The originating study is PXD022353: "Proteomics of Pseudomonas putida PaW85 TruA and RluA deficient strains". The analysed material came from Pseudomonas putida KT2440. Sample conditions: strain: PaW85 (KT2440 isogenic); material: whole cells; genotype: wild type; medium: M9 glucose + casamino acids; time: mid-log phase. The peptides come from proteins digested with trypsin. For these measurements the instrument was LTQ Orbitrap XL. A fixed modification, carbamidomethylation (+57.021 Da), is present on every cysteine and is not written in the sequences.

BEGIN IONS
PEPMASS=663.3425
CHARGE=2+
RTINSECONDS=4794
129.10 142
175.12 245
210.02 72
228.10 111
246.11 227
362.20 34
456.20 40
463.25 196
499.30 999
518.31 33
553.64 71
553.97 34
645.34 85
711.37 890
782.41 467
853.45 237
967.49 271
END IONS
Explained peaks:
mz,ion
175.12,y(1) +R
499.30,y(4) +PIN
711.37,y(6) +PD
782.41,y(7) +A
853.45,y(8) +A
967.49,y(9) +N
246.11,b(3) +TGS
228.10,b(3)-18
456.20,b(5)-17
What it could be:
#1 TGSLNAAPDPINR (prob. 99%)
Molecular formula: C55H92N18O20
Monoisotopic mass: 1324.6735 Da
Cleavages seen: 7 of 12
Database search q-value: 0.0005
Organism: Pseudomonas putida
Measured neutral mass: 1324.670 Da
Residues the ladder does not order: T1-S3, P8-D9, P10-N12